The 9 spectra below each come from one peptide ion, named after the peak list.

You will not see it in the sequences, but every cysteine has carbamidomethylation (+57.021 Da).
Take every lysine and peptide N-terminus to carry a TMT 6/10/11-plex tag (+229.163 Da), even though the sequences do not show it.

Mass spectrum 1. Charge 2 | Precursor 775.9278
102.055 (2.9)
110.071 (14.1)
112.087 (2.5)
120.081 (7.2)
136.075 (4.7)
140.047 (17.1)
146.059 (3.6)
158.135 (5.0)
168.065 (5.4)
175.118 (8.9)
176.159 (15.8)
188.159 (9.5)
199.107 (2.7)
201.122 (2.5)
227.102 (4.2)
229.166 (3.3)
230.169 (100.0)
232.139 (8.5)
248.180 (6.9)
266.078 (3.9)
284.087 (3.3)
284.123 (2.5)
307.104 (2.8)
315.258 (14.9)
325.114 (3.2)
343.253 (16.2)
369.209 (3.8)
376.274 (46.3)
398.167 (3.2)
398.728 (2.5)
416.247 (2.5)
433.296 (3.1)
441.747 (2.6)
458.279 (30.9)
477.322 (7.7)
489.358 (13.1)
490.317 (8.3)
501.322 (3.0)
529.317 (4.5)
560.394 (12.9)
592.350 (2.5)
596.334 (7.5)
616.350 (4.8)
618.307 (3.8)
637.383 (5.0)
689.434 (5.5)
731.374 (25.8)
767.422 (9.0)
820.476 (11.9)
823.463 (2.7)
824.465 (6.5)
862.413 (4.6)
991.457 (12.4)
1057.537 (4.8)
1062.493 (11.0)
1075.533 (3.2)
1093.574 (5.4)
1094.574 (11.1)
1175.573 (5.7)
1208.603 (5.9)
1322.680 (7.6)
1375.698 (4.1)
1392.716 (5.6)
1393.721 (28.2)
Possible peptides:
1) IDASDMEAIK | 0.99
Mods: only the fixed ones
Explained intensity: 55%
Marked peaks:
mz,ion
102.055,immonium E
230.169,tag ion
315.258,a1
343.253,b1
376.274,y1
458.279,b2
489.358,y2
501.322,a3
529.317,b3
560.394,y3
616.350,b4
689.434,y4
731.374,b5
820.476,y5
862.413,b6
991.457,b7
1062.493,b8
1093.574,y8
1175.573,b9
1208.603,y9

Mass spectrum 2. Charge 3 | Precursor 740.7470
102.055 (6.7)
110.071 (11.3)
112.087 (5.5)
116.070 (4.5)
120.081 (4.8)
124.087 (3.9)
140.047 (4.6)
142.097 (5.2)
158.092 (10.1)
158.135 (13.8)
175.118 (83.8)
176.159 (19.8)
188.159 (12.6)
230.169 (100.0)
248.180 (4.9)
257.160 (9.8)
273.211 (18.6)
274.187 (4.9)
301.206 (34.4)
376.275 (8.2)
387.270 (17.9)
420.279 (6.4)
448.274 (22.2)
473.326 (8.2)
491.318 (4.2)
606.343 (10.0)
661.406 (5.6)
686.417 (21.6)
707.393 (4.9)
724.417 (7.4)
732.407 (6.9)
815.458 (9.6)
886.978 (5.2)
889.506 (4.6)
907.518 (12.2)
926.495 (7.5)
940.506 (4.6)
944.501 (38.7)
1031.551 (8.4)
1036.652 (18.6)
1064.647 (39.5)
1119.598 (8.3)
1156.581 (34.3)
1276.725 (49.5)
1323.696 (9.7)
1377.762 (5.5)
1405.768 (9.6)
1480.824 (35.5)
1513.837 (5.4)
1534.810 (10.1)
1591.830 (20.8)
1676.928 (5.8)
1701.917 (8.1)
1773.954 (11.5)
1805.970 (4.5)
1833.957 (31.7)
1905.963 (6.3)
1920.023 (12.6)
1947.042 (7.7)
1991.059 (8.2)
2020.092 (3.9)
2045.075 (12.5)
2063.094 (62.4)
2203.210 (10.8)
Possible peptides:
1) AFASTKPDEEGIEIVR | 0.99
Mods: only the fixed ones
Explained intensity: 67%
Marked peaks:
mz,ion
102.055,immonium E
112.087,immonium R-NH3
120.081,immonium F
158.092,y1-NH3
175.118,y1
230.169,tag ion
257.160,y2-NH3
273.211,a1
274.187,y2
301.206,b1
387.270,y3
420.279,a2
448.274,b2
491.318,a3
606.343,b4
686.417,y6
707.393,b5
815.458,y7
886.978,y14²⁺
926.495,y8-H2O
944.501,y8
1036.652,a6
1064.647,b6
1156.581,y10
1276.725,b8
1405.768,b9
1513.837,y11
1534.810,b10
1591.830,b11
1701.917,y13
1805.970,a13
1833.957,b13
1920.023,y15
1947.042,b14

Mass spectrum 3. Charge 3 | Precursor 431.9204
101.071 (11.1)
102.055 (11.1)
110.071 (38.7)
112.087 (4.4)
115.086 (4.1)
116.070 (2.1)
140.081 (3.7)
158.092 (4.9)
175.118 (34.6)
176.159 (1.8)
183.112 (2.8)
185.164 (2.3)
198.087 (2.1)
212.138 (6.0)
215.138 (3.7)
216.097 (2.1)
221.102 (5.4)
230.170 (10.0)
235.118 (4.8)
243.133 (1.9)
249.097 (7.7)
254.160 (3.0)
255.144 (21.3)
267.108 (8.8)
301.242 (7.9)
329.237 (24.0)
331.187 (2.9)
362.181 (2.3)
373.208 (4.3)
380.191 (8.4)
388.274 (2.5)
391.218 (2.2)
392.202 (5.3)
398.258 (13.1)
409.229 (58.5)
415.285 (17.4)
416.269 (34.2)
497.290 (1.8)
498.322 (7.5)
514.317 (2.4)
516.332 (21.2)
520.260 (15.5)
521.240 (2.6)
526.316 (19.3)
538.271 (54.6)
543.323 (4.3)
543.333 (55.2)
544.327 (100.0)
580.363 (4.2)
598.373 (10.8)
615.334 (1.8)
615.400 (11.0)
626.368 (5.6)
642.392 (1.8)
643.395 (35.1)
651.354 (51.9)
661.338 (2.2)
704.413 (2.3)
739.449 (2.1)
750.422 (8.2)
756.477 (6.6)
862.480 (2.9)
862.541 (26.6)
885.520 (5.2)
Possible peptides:
1) VSQVLEHPR | 0.99
Mods: only the fixed ones
Explained intensity: 79%
Marked peaks:
mz,ion
101.071,immonium Q
102.055,immonium E
110.071,immonium H
112.087,immonium R-NH3
158.092,y1-NH3
175.118,y1
198.087,SQ-H2O internal
215.138,LE-CO internal
216.097,SQ internal
230.170,tag ion
235.118,HP internal
243.133,LE internal
249.097,EH-H2O internal
254.160,y2-H2O
255.144,y2-NH3
267.108,EH internal
301.242,a1
329.237,b1
362.181,LEH-H2O internal
380.191,LEH internal
388.274,a2
391.218,y3-H2O
392.202,y3-NH3
398.258,b2-H2O
409.229,y3
416.269,b2
516.332,a3
520.260,y4-H2O
521.240,y4-NH3
526.316,b3-H2O
538.271,y4
544.327,b3
615.400,a4
626.368,b4-NH3
643.395,b4
651.354,y5
739.449,b5-NH3
750.422,y6
756.477,b5
885.520,b6

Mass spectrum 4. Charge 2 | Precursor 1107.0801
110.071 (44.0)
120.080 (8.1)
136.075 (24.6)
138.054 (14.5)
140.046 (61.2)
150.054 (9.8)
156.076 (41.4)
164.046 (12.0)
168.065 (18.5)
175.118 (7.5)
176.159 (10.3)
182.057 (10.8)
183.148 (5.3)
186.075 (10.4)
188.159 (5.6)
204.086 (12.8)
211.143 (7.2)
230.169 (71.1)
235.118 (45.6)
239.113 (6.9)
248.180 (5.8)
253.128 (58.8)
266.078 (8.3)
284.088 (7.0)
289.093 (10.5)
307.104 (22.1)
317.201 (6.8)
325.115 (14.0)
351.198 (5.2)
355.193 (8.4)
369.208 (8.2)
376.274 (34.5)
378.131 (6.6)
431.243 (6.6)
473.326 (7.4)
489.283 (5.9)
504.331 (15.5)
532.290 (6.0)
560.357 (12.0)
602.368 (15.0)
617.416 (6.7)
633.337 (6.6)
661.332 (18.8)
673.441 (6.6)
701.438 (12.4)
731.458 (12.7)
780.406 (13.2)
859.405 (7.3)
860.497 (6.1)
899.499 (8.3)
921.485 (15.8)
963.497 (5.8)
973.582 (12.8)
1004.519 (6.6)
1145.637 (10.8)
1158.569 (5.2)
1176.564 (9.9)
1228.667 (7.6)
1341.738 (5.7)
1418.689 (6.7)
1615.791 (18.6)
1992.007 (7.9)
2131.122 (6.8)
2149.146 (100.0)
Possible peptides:
1) SNTEFLM[Oxidation]GDIENLQK | 0.99
Mods: oxidation on M7
Explained intensity: 27%
Marked peaks:
mz,ion
120.080,immonium F
230.169,tag ion
317.201,b1
376.274,y1
431.243,b2
504.331,y2
532.290,b3
617.416,y3
633.337,a4
661.332,b4
731.458,y4
860.497,y5
921.485,b6
973.582,y6
1004.519,b7-CH4SO
1145.637,y8
1176.564,b9-CH4SO
1228.667,y9-CH4SO
1418.689,b11-CH4SO

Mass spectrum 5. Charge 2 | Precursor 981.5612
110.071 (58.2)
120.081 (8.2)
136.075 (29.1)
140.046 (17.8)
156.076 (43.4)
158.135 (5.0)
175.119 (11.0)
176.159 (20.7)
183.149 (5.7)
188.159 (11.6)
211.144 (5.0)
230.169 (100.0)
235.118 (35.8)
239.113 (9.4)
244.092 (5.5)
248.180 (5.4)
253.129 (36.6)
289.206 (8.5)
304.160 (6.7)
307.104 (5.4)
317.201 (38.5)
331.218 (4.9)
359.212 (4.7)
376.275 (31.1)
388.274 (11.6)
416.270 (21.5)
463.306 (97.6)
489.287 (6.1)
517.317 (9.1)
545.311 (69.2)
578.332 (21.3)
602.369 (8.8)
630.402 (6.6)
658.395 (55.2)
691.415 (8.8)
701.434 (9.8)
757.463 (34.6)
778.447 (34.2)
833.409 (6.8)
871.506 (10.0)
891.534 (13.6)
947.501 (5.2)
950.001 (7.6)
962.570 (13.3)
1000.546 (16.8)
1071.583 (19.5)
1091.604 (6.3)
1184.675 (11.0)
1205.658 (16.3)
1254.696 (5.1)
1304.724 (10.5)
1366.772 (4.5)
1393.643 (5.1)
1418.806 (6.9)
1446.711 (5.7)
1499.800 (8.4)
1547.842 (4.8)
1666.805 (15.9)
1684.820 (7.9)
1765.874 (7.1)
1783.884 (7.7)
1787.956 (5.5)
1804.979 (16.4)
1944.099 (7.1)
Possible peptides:
1) SVELVNEAISIDSK | 0.99
Mods: only the fixed ones
Explained intensity: 60%
Marked peaks:
mz,ion
230.169,tag ion
244.092,NE internal
289.206,a1
317.201,b1
376.275,y1
388.274,a2
416.270,b2
463.306,y2
517.317,a3
545.311,b3
578.332,y3
630.402,a4
658.395,b4
691.415,y4
757.463,b5
778.447,y5
871.506,b6
891.534,y6
962.570,y7
1000.546,b7
1071.583,b8
1091.604,y8
1184.675,b9
1205.658,y9
1304.724,y10
1366.772,b11-H2O
1499.800,b12

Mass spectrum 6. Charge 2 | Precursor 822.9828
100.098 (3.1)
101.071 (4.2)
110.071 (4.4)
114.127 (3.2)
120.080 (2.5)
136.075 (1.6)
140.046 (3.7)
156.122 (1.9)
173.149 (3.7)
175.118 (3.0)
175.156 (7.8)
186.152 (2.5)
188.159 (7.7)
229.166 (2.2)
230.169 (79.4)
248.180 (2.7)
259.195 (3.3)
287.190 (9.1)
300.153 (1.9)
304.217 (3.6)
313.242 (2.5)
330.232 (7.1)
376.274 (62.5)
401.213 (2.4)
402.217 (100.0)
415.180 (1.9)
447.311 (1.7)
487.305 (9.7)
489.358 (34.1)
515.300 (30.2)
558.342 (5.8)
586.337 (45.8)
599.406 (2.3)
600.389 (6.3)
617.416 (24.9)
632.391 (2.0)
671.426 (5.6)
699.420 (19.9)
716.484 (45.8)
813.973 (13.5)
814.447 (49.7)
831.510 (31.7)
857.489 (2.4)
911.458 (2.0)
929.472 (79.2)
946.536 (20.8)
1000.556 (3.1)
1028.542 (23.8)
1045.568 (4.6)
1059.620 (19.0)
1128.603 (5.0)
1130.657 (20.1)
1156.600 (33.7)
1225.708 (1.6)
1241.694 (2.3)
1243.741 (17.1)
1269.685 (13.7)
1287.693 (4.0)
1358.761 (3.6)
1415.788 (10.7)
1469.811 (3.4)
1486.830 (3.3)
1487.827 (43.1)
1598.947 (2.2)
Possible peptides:
1) GDIALDDVQLK | 0.99
Mods: only the fixed ones
Explained intensity: 85%
Marked peaks:
mz,ion
101.071,immonium Q
230.169,tag ion
259.195,a1
287.190,b1
300.153,DIA internal
376.274,y1
402.217,b2
415.180,ALDD internal
487.305,a3
489.358,y2
515.300,b3
558.342,a4
586.337,b4
599.406,y3-H2O
600.389,y3-NH3
617.416,y3
671.426,a5
699.420,b5
716.484,y4
813.973,precursor-H2O²⁺
814.447,b6
831.510,y5
911.458,b7-H2O
929.472,b7
946.536,y6
1028.542,b8
1059.620,y7
1128.603,a9
1130.657,y8
1156.600,b9
1241.694,a10
1243.741,y9
1269.685,b10
1358.761,y10

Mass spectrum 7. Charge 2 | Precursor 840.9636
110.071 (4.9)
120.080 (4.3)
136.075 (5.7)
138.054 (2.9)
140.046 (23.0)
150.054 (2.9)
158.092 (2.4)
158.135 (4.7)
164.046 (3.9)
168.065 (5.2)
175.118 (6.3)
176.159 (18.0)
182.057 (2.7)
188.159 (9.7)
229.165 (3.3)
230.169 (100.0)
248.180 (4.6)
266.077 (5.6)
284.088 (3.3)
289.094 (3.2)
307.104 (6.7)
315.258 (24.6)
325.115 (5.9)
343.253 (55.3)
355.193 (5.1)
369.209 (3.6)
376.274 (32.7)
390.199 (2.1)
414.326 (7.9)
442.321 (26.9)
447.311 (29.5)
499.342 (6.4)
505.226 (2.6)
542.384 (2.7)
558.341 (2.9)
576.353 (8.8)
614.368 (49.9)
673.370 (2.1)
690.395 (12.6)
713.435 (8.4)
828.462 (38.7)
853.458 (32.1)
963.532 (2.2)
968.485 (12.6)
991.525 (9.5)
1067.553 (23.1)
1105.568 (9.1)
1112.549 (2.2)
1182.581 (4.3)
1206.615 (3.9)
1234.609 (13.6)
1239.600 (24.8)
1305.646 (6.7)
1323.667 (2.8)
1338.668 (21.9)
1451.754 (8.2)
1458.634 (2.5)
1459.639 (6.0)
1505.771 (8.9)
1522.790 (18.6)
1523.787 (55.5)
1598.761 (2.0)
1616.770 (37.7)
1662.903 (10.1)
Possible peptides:
1) LVGDVDYNEAK | 0.99
Mods: only the fixed ones
Explained intensity: 66%
Marked peaks:
mz,ion
136.075,immonium Y
230.169,tag ion
315.258,a1
343.253,b1
376.274,y1
414.326,a2
442.321,b2
447.311,y2
499.342,b3
558.341,y3-H2O
576.353,y3
614.368,b4
673.370,y4-NH3
690.395,y4
713.435,b5
828.462,b6
853.458,y5
963.532,a7
968.485,y6
991.525,b7
1067.553,y7
1105.568,b8
1182.581,y8
1206.615,a9
1234.609,b9
1239.600,y9
1305.646,b10
1338.668,y10

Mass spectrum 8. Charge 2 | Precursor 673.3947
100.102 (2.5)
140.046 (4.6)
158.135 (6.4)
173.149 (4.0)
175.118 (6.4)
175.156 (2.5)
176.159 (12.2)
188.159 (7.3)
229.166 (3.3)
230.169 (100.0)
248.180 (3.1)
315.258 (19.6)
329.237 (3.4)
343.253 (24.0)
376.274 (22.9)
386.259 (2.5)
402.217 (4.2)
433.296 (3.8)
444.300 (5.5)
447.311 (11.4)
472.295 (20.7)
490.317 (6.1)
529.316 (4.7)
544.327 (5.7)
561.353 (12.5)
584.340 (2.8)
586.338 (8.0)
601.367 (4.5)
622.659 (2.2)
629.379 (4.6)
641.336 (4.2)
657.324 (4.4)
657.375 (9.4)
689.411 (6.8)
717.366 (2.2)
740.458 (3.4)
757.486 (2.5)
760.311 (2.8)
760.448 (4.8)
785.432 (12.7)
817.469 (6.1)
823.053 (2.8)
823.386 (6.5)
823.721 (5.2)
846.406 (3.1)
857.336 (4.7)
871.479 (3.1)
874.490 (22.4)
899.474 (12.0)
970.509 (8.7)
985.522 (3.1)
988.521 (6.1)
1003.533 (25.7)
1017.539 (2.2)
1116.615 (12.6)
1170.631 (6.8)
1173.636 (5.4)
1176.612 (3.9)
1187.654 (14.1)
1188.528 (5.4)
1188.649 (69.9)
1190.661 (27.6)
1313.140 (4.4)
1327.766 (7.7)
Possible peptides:
1) IEGGAQNAK | 0.99
Mods: only the fixed ones
Explained intensity: 55%
Marked peaks:
mz,ion
230.169,tag ion
315.258,a1
343.253,b1
376.274,y1
444.300,a2
447.311,y2
472.295,b2
529.316,b3
544.327,y3-NH3
561.353,y3
586.338,b4
629.379,a5
657.375,b5
689.411,y4
760.448,y5
785.432,b6
817.469,y6
871.479,a7
874.490,y7
899.474,b7
970.509,b8
985.522,y8-H2O
1003.533,y8

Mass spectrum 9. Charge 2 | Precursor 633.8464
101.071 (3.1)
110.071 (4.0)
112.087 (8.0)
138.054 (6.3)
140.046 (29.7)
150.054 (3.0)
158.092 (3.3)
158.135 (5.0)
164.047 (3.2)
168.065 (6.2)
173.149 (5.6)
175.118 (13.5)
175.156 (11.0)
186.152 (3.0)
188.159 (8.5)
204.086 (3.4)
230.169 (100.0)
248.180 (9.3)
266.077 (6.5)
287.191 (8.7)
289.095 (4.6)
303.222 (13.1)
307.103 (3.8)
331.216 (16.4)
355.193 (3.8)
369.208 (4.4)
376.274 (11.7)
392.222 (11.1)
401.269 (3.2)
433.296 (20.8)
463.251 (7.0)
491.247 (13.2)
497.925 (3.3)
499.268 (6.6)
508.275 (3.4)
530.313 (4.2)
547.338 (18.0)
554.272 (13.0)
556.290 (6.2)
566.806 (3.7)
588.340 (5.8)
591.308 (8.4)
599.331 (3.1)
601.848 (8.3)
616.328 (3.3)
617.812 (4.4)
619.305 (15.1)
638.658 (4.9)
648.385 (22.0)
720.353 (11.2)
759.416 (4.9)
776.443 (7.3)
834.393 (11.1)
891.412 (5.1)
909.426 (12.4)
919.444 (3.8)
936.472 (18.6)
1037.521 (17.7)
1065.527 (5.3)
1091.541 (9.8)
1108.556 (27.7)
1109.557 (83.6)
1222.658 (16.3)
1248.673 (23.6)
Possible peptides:
1) TCQTNGK | 0.99
Mods: only the fixed ones
Explained intensity: 42%
Marked peaks:
mz,ion
101.071,immonium Q
230.169,tag ion
303.222,a1
331.216,b1
376.274,y1
433.296,y2
463.251,a2
491.247,b2
530.313,y3-NH3
547.338,y3
591.308,a3
619.305,b3
648.385,y4
720.353,b4
759.416,y5-NH3
776.443,y5
834.393,b5
891.412,b6
919.444,y6-NH3
936.472,y6

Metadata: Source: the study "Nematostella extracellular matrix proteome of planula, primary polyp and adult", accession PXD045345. The material is from Nematostella vectensis. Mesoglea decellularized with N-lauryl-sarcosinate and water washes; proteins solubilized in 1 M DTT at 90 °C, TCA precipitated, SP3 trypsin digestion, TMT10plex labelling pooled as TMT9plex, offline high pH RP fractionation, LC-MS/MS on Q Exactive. The protein sample was treated with trypsin for digestion. The measurements were made on Q Exactive.